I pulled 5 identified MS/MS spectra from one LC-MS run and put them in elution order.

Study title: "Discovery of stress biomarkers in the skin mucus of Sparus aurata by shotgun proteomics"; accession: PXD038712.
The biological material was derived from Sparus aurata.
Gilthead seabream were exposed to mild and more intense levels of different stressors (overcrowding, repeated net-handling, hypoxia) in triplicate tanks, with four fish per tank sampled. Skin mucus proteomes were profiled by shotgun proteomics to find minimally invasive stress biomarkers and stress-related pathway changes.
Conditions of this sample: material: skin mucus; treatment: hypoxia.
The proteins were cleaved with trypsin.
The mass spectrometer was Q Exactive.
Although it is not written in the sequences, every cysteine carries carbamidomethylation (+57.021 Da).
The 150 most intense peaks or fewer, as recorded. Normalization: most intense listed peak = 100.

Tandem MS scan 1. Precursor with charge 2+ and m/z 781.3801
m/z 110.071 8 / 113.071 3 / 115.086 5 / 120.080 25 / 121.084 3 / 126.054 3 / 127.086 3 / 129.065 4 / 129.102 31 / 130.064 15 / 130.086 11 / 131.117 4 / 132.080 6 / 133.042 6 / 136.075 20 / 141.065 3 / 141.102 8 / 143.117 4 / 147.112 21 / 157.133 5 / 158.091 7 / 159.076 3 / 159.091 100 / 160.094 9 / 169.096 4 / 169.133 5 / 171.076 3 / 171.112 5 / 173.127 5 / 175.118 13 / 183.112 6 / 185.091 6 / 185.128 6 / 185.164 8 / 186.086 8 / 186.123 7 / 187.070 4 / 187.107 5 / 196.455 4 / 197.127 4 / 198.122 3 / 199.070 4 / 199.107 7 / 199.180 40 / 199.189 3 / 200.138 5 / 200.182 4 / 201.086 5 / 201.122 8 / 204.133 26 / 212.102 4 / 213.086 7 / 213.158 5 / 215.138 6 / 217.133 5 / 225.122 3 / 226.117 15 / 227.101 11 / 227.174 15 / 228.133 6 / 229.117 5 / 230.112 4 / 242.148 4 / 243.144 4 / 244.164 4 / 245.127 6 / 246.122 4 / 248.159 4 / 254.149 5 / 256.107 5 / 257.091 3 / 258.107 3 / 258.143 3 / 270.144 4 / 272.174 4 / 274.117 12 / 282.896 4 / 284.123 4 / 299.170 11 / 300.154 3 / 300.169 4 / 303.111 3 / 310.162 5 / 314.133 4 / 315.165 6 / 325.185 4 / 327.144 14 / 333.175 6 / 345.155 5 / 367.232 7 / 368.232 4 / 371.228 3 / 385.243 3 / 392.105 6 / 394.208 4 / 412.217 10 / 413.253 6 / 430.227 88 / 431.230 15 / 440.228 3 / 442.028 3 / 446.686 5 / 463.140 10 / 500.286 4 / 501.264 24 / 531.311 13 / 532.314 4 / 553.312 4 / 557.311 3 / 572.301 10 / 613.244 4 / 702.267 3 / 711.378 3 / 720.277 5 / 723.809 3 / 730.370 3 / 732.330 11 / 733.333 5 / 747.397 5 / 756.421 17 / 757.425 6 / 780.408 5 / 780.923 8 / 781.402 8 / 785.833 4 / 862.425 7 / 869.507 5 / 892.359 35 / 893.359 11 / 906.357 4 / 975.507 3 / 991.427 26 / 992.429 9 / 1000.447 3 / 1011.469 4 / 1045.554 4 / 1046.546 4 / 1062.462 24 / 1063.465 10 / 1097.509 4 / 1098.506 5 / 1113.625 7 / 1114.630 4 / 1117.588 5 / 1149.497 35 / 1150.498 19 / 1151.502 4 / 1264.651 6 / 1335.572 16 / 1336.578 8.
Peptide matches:
1. LLWSAVCCAAPEGK - 99%
Error: +1.8 ppm
Backbone bonds with an ion: 12 of 13
Fragment annotation: imm W = 159.09 | y4 = 430.23 | a2 = 199.18 | y11 = 1149.50 | y8 = 892.36 | y1-H2O = 129.10 | y2 = 204.13 | y9 = 991.43 | y5 = 501.26 | y10 = 1062.46 | y1 = 147.11 | y11 M+1 = 1150.50 | y12 = 1335.57 | b2 = 227.17 | y4 M+1 = 431.23 | int WSA-H2O = 327.14 | int WS = 274.12 | y8 M+1 = 893.36 | y7 = 732.33 | y1-NH3 = 130.09 | int PE = 227.10 | y6 = 572.30 | int CCAA = 463.14 | y10 M+1 = 1063.47 | y4-H2O = 412.22 | y9 M+1 = 992.43 | imm W M+1 = 160.09 | y12 M+1 = 1336.58 | int AP-CO = 141.10 | y2-H2O = 186.12 | int PE-CO = 199.11 | int CCA = 392.11 | y3-H2O = 315.17 | b3 = 413.25 | imm C(cam) = 133.04 | y3 = 333.18 | int WS-H2O = 256.11 | int AV = 171.11 | int WSA = 345.16 | y7 M+1 = 733.33 | y8++ = 446.69 | y2-NH3 = 187.11 | a2 M+1 = 200.18 | int AV-CO = 143.12 | int PEG = 284.12 | int EG = 187.07 | b4 = 500.29 | int LW-CO = 272.17 | int AP = 169.10 | int WS-CO = 246.12 | y11 M+2 = 1151.50 | b5-H2O = 553.31 | int LW = 300.17 | int SA = 159.08 | int SAV = 258.14 | int CAA = 303.11 | int SA-H2O = 141.07
Further peaks fit a co-eluting peptide: GSVNKPQCEINPFLPQPSSLK [z=3] - y5 = 531.31 | b7 = 711.38 | y7 = 756.42 | y8 = 869.51 | b9 = 1000.45 | y10 = 1113.63

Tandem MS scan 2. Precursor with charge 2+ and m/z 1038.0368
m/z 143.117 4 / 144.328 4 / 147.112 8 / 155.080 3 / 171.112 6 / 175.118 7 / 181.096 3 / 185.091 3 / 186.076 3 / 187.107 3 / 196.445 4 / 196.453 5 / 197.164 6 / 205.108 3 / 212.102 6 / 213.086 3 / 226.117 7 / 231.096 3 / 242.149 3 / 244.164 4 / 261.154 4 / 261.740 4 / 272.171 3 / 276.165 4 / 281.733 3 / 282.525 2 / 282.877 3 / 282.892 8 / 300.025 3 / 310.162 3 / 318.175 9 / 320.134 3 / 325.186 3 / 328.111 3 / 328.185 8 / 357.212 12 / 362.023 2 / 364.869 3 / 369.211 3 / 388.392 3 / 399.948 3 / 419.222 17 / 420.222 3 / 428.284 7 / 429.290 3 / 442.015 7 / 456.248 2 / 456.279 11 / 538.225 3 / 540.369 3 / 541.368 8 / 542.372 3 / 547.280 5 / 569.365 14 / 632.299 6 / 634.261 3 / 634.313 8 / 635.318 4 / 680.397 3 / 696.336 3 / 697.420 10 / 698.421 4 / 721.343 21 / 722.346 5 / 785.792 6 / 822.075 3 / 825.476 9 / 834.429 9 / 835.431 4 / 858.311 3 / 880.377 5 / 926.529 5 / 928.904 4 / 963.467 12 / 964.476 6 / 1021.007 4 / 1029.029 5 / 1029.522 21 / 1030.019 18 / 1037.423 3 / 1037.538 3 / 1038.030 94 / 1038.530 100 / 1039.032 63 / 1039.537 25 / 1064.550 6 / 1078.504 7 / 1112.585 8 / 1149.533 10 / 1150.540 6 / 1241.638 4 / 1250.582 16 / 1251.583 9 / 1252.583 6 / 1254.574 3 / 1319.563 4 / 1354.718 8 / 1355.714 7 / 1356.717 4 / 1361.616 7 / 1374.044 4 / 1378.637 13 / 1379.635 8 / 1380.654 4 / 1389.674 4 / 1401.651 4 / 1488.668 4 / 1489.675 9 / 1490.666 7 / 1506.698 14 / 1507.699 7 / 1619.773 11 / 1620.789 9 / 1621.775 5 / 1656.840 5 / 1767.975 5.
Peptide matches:
1. KLDVLQQTADEISSQTGNK - 99%
Error: +2.3 ppm
Backbone bonds with an ion: 16 of 18
Fragment annotation: precursor++ M+1 = 1038.53 | precursor++ = 1038.03 | precursor++ M+2 = 1039.03 | precursor++ M+3 = 1039.54 | precursor-NH3++ = 1029.52 | y7 = 721.34 | precursor-NH3++ M+1 = 1030.02 | y4 = 419.22 | y12 = 1250.58 | b5 = 569.37 | y14 = 1506.70 | y13 = 1378.64 | y9 = 963.47 | b3 = 357.21 | b4 = 456.28 | y15 = 1619.77 | y11 = 1149.53 | b6 = 697.42 | y12 M+1 = 1251.58 | y15 M+1 = 1620.79 | b7 = 825.48 | y3 = 318.18 | y14-NH3 = 1489.68 | y8 = 834.43 | y13 M+1 = 1379.64 | y6 = 634.31 | b10 = 1112.59 | y1 = 147.11 | a5 = 541.37 | int LDV = 328.19 | b12 = 1354.72 | y13-NH3 = 1361.62 | a4 = 428.28 | y14 M+1 = 1507.70 | y10 = 1078.50 | b12 M+1 = 1355.71 | y14-NH3 M+1 = 1490.67 | y11 M+1 = 1150.54 | y12 M+2 = 1252.58 | y9 M+1 = 964.48 | b8 = 926.53 | y7 M+1 = 722.35 | precursor-H2O++ = 1029.03 | b15 = 1656.84 | y5 = 547.28 | y14-H2O = 1488.67 | y2 = 261.15 | y8 M+1 = 835.43 | b6 M+1 = 698.42 | b12 M+2 = 1356.72 | b11 = 1241.64 | y6 M+1 = 635.32 | a5 M+1 = 542.37 | y4 M+1 = 420.22 | int LQ = 242.15 | b6-NH3 = 680.40 | a4 M+1 = 429.29

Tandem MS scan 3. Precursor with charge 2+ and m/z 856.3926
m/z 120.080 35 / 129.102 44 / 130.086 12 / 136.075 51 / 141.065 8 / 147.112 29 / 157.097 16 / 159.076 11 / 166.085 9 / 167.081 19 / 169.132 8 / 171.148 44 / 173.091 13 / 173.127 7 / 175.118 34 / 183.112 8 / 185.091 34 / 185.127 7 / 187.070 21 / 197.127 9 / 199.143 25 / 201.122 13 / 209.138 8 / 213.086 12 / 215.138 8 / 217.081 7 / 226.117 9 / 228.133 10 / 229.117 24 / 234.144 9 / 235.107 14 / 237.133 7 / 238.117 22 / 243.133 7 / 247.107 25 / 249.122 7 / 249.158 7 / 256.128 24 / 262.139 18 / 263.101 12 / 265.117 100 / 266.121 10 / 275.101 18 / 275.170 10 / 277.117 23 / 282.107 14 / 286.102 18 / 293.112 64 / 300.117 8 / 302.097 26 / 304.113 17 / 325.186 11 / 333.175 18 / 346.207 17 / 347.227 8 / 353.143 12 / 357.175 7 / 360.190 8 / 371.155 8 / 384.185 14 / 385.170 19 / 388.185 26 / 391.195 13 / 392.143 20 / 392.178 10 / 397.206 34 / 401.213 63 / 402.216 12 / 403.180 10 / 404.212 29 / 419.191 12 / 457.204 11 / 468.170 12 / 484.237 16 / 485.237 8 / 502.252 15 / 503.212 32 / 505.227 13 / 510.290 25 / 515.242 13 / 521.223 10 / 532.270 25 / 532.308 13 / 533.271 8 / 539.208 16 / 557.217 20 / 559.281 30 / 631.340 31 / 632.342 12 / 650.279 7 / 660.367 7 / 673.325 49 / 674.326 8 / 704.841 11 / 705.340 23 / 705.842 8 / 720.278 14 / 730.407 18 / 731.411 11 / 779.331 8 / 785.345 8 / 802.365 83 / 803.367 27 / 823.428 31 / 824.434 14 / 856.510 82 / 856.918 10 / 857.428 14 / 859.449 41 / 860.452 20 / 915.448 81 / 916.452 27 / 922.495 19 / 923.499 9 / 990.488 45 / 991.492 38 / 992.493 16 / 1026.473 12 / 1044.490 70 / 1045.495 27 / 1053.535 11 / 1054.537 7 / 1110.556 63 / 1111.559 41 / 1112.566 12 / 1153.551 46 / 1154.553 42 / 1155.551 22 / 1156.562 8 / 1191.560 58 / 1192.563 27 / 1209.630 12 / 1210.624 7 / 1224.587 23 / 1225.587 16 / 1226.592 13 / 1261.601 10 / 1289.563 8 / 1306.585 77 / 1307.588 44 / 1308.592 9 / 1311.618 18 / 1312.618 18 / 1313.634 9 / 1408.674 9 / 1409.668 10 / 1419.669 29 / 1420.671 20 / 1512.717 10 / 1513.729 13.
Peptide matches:
1. EYLDFEIENGTPER - 99%
Error: -1.8 ppm
Backbone bonds with an ion: 10 of 13
Fragment annotation: a2 = 265.12 | y7 = 802.37 | y8 = 915.45 | y11 = 1306.59 | y9 = 1044.49 | b2 = 293.11 | y3 = 401.21 | y10 = 1191.56 | imm Y = 136.08 | y6 = 673.33 | y11 M+1 = 1307.59 | imm F = 120.08 | y1 = 175.12 | b4-H2O = 503.21 | y5 = 559.28 | y12 = 1419.67 | y10 M+1 = 1192.56 | y9 M+1 = 1045.50 | y8 M+1 = 916.45 | y7 M+1 = 803.37 | b3-H2O = 388.19 | int LD = 229.12 | int GTP = 256.13 | int FE = 277.12 | int GTP-H2O = 238.12 | y12 M+1 = 1420.67 | int DFE = 392.14 | int GTPE = 385.17 | b2-H2O = 275.10 | y3-NH3 = 384.19 | int DF-CO = 235.11 | int LD-CO = 201.12 | int LDFE = 505.23 | y9-H2O = 1026.47 | int DF = 263.10 | y3 M+1 = 402.22 | int GT = 159.08 | a2 M+1 = 266.12 | b4 = 521.22 | int YLD = 392.18 | y11 M+2 = 1308.59 | int GT-H2O = 141.07 | y11-NH3 = 1289.56 | y7-NH3 = 785.35 | int EI-CO = 215.14 | y6 M+1 = 674.33 | b5-H2O = 650.28 | int FE-CO = 249.12 | int EI = 243.13 | int IEN = 357.18

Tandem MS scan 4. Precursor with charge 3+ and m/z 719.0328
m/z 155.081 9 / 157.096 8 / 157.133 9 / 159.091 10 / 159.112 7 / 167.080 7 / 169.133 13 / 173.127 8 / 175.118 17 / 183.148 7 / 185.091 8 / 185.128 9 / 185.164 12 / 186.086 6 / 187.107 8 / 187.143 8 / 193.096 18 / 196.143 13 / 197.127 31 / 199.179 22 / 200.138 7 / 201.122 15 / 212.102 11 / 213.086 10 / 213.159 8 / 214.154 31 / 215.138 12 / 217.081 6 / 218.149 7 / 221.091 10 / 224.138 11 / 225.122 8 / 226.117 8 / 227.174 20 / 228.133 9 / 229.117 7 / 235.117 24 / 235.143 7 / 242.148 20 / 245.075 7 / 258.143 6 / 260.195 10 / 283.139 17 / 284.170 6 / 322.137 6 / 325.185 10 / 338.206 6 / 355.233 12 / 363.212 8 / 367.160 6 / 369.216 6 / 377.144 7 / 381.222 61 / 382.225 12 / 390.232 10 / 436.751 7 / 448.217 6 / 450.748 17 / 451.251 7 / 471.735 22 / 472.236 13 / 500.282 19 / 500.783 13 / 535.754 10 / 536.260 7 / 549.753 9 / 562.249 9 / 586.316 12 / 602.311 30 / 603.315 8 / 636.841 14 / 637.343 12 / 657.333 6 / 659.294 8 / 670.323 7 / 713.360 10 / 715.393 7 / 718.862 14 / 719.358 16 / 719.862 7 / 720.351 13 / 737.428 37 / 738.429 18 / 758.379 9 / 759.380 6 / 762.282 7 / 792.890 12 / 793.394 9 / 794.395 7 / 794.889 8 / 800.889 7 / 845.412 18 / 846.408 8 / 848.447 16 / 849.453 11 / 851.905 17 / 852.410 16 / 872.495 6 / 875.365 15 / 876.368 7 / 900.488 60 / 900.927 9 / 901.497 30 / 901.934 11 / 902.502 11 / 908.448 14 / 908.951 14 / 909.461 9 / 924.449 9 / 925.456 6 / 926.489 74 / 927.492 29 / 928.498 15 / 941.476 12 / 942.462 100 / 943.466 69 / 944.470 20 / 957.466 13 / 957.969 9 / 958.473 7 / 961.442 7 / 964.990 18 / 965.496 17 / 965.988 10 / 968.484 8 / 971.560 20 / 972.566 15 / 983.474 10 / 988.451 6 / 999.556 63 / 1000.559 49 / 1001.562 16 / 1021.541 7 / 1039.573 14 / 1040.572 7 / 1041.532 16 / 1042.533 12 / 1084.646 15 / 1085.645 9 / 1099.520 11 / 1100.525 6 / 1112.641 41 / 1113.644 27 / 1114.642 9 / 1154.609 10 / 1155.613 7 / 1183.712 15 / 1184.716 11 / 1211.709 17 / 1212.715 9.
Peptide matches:
1. QLLTDFCTHLPNLPDATAK - 99%
Error: -0.6 ppm
Backbone bonds with an ion: 9 of 18
Fragment annotation: y9 = 926.49 | a2 = 214.15 | y6 = 602.31 | y9 M+1 = 927.49 | b2 = 242.15 | y9 M+2 = 928.50 | y2-NH3 = 201.12 | y10 = 1039.57 | y17++ = 957.47 | y14++ = 792.89 | b3 = 355.23 | b2-H2O = 224.14 | precursor-NH3+++ = 713.36 | y4 = 390.23 | int LPN = 325.19 | y14++ M+1 = 793.39 | y17++ M+1 = 957.97 | y16++ = 900.93 | b9-H2O++ = 549.75 | y4-NH3++ = 187.11 | y6 M+1 = 603.32 | b2-NH3 = 225.12 | y7 = 715.39 | y2 = 218.15 | y10 M+1 = 1040.57 | y17++ M+2 = 958.47 | y2-H2O = 200.14 | b8-H2O = 961.44 | b3-NH3 = 338.21
Further peaks fit a co-eluting peptide: LRLPAGEYVIVPSTFEPHK [z=3] - y2 = 284.17 | y3 = 381.22 | y5 = 657.33 | b7 = 737.43 | y6 = 758.38 | y7 = 845.41 | b8 = 900.49 | y8 = 942.46 | b9 = 999.56 | y9 = 1041.53 | b10 = 1112.64 | y10 = 1154.61 | b11 = 1211.71

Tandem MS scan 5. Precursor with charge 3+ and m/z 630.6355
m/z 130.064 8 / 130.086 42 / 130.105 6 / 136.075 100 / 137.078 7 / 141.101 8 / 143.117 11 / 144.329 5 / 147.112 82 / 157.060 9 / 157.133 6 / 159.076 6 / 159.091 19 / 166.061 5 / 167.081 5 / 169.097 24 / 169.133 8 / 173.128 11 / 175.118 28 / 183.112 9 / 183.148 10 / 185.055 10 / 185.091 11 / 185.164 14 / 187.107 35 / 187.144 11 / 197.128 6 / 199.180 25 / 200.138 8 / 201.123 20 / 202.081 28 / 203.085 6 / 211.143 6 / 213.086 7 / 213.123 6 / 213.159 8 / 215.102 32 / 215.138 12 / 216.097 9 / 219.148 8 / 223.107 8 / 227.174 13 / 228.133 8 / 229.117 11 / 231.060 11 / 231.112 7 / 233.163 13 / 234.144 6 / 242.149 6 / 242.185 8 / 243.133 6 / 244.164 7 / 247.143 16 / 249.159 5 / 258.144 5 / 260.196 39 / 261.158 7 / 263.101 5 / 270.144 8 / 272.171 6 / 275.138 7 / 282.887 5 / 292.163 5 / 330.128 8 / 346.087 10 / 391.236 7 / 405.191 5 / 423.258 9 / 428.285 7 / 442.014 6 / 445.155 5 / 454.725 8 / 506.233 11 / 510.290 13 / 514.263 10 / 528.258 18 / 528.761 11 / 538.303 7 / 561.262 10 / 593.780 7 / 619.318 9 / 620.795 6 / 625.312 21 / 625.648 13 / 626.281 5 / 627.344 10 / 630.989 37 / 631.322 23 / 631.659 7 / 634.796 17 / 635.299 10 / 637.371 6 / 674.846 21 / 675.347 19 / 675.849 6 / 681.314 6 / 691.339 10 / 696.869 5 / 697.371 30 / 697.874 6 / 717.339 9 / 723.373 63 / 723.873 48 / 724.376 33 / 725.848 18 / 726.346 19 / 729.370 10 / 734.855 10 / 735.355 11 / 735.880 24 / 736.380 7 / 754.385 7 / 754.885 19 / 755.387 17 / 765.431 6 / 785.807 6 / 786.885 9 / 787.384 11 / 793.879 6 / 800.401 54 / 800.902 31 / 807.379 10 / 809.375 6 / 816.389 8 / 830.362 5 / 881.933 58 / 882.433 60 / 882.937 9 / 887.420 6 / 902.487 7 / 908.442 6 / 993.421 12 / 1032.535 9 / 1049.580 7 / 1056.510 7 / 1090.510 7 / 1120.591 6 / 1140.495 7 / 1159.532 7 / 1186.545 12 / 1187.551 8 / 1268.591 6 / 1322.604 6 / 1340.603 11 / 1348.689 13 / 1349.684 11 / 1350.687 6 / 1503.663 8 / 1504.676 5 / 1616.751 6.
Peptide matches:
1. VDDDPPMAFHQVFMLK - 99%
Error: -0.3 ppm
Backbone bonds with an ion: 12 of 15
Fragment annotation: y1 = 147.11 | y12++ = 723.37 | y12++ M+1 = 723.87 | y1-NH3 = 130.09 | y2 = 260.20 | a2 = 187.11 | y12++ M+2 = 724.38 | b2 = 215.10 | y11++ = 674.85 | y11++ M+1 = 675.35 | y11 = 1348.69 | y11 M+1 = 1349.68 | int DDD = 346.09 | y8-NH3 = 1032.54 | y2-H2O = 242.19 | b3 = 330.13 | y7 = 902.49 | y4 = 538.30 | y3 = 391.24 | int PPMAFH = 681.31 | y11++ M+2 = 675.85 | y11 M+2 = 1350.69 | y9 = 1120.59 | y6 = 765.43 | y5 = 637.37 | b4 = 445.16